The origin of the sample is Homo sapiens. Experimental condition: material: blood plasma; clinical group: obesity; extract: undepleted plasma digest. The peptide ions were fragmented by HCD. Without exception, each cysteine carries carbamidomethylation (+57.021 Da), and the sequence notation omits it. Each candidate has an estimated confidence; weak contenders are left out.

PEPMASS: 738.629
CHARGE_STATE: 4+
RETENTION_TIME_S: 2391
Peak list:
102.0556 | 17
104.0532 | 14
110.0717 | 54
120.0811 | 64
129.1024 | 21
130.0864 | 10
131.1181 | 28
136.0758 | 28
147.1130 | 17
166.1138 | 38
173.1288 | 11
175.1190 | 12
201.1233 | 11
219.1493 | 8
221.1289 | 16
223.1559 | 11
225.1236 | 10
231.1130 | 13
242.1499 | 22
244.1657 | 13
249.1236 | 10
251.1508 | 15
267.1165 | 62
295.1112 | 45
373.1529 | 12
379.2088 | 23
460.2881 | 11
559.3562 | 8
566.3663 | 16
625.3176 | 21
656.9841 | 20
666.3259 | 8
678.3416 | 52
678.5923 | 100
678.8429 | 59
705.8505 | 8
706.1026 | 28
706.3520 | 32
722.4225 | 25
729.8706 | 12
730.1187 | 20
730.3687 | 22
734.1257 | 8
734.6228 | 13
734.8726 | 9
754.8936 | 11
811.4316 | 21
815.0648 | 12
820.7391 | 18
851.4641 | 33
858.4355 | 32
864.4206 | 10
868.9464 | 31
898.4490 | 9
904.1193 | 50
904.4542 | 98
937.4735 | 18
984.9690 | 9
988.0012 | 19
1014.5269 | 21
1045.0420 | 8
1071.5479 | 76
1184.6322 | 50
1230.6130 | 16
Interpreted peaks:
ion	m/z
y12++	754.8936
y13++	811.4316
y14++	868.9464
y15++	937.4735
y15+++	625.3176
y16++	988.0012
y20++	1230.6130
y20+++	820.7391
y21+++	858.4355
y22+++	904.1193
y22++++	678.3416
b2+	242.1499
b3+	379.2088
b7+	864.4206
b2-NH3+	225.1236
p-H2O++++	734.1257
Imm-E	102.0556
Imm-H	110.0717
Imm-F	120.0811
y22++++ isotope	678.5923
y22++++ 2nd isotope	678.8429
y22+++ isotope	904.4542
Peptide matches:
  LQHLENELTHDIITKFLEN[Deamidated]EDRRS: 90%
PTMs: deamidation on N19; Intensity explained: 47%; Species: Homo sapiens; Neutral mass: 2950.487 Da; Order not shown by the fragments: L1-Q2, E5-E7, I13-S24